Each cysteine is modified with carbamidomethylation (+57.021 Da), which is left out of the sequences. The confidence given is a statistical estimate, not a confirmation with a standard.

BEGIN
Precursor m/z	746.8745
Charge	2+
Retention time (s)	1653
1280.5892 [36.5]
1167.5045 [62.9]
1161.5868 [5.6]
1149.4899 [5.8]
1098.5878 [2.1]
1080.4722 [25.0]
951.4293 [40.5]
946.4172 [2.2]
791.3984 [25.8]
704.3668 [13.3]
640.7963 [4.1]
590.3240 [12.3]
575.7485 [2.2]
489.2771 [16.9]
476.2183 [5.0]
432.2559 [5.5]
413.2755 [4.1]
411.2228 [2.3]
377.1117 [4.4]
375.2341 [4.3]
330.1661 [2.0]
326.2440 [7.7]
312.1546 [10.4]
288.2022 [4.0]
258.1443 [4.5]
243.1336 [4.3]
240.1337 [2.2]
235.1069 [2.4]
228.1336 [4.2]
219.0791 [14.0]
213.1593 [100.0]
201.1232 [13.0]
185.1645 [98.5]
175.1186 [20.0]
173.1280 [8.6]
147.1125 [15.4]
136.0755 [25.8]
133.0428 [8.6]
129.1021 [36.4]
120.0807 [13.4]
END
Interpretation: LVLSECSNTGGSLR [99%]
Chemical formula: C60H105N19O23S
Bonds covered: 12 of 13
Source protein: BPI fold-containing family B member 1 (BPIFB1, Q8SPF8)
Protein positions: 151-164
Order taken from the database: L1-V2
Annotated peaks: 133.0428 is imm. C(cam) | 173.1280 is LS-CO internal | 175.1186 is y1 | 185.1645 is a2 | 201.1232 is LS internal | 213.1593 is b2 | 240.1337 is GSL-H2O internal | 258.1443 is GSL internal | 288.2022 is y2 | 312.1546 is LSE-H2O internal | 326.2440 is b3 | 330.1661 is LSE internal | 375.2341 is y3 | 377.1117 is SEC internal | 413.2755 is b4 | 432.2559 is y4 | 476.2183 is y9(2+) | 489.2771 is y5 | 590.3240 is y6 | 640.7963 is y12(2+) | 704.3668 is y7 | 791.3984 is y8 | 951.4293 is y9 | 1080.4722 is y10 | 1149.4899 is y11-H2O | 1167.5045 is y11 | 1280.5892 is y12

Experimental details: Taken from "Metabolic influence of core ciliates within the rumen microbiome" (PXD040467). Sample from Bos taurus. The digest was prepared with trypsin. Data acquired on Q Exactive HF.